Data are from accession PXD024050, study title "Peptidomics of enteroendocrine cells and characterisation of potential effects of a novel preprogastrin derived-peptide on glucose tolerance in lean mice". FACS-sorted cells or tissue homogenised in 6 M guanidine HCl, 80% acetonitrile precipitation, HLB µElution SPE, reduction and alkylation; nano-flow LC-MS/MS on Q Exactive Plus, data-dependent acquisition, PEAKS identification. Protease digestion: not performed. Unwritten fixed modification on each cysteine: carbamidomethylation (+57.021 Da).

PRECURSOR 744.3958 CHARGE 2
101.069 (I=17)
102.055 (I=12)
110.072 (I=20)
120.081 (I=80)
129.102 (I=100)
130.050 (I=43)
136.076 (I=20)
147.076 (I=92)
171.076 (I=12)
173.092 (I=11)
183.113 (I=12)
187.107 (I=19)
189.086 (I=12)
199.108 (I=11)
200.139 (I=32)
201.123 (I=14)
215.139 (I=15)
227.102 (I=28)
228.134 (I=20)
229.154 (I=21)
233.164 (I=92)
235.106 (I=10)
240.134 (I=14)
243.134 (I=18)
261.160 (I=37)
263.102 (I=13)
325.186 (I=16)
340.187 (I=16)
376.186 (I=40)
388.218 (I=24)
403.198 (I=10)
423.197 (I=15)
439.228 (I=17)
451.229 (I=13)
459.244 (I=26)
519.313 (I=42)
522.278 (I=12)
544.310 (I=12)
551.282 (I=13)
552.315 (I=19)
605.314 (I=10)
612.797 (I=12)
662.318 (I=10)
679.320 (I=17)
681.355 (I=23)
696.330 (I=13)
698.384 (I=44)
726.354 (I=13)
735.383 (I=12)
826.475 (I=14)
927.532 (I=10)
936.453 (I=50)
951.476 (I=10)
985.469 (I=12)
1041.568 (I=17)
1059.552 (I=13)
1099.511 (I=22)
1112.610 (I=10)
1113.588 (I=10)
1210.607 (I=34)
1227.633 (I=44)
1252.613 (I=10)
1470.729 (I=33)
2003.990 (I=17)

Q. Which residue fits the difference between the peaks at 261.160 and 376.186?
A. The match is aspartate (D): gap 115.026, residue mass 115.027.

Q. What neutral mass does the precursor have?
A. First m/z − 1.00728, then × 2: 1486.777 Da.

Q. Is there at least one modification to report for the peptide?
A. No.

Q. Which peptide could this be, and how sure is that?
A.
  IFDANTKPNLNLQ, confident

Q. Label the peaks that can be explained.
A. F immonium at 120.081 | y1-NH3 at 130.050 | y1 at 147.076 | internal-NL-CO at 200.139 | internal-NL at 228.134 | a2 at 233.164 | internal-FD-CO at 235.106 | y2-NH3 at 243.134 | b2 at 261.160 | internal-FD at 263.102 | internal-PNL at 325.186 | b3 at 376.186 | internal-PNLN at 439.228 | internal-PNLNL at 552.315 | y11-H2O++ at 605.314 | b6 at 662.318 | y6-NH3 at 681.355 | y6 at 698.384 | parent-H2O++ at 735.383 | y7 at 826.475 | y8 at 927.532 | y9 at 1041.568 | y10 at 1112.610 | b11-H2O at 1210.607 | y11 at 1227.633

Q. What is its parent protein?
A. UDP-glucose 6-dehydrogenase (Ugdh, O70475), residues 143 to 155.

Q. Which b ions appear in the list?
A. b2, b3 and b6.

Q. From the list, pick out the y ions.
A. y1, y6, y7, y8, y9, y10 and y11.